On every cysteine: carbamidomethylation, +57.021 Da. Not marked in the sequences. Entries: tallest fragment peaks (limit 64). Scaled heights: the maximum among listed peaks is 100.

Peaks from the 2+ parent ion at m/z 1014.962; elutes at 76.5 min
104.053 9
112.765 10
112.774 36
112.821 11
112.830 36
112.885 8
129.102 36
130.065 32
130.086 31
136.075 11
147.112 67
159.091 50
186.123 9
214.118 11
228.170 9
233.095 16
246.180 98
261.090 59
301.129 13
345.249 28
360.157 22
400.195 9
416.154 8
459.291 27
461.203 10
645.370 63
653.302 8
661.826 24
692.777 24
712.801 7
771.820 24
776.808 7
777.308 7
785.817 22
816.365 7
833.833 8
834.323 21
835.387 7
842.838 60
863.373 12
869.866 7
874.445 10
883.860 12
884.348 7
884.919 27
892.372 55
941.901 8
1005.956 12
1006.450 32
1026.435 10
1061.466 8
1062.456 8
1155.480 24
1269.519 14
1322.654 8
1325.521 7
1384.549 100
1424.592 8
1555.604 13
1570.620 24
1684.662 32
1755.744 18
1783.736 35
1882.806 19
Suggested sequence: MEVTMDRYENDWNVVK (99%)
Modifications: none | Chemical formula: C87H133N23O29S2 | Theoretical neutral mass: 2027.9081 Da | Matched intensity: 84% | Backbone bonds with an ion: 13 of 15 | Observed mass: 2027.909 Da | Order taken from the database: M1-E2, M5-D6
Interpreted peaks:
104.053	immonium M
129.102	y1-18
130.086	y1-17
136.075	immonium Y
147.112	y1
159.091	immonium W
186.123	NV-28 internal
214.118	NV internal
228.170	y2-18
233.095	a2
246.180	y2
261.090	b2
301.129	WN internal
345.249	y3
360.157	b3
400.195	WNV internal
416.154	NDW internal
459.291	y4
461.203	b4
645.370	y5
661.826	y10^2
692.777	b11^2
776.808	b12-18^2
777.308	b12-17^2
785.817	b12^2
833.833	b13-18^2
834.323	b13-17^2
835.387	y13^2
842.838	b13^2
863.373	b7
874.445	y7
883.860	b14-17^2
884.919	y14^2
892.372	b14^2
941.901	b15^2
1005.956	precursor-18^2
1006.450	precursor-17^2
1026.435	b8
1155.480	b9
1269.519	b10
1322.654	y10
1384.549	b11
1570.620	b12
1684.662	b13
1755.744	a14
1783.736	b14
1882.806	b15

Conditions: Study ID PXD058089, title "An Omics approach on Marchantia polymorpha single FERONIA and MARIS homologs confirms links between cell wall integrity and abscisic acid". The specimen is from Marchantia polymorpha. Sample conditions: run type: fraction series; material: thallus with rhizoids; pooled conditions: Tak-1, Tak-2, Mpfer-1, Mpmri-1; extract: strong cation exchange fractionation; fraction: SCX fraction 8. Digestion enzyme: trypsin. Setup: Q Exactive Plus, HCD.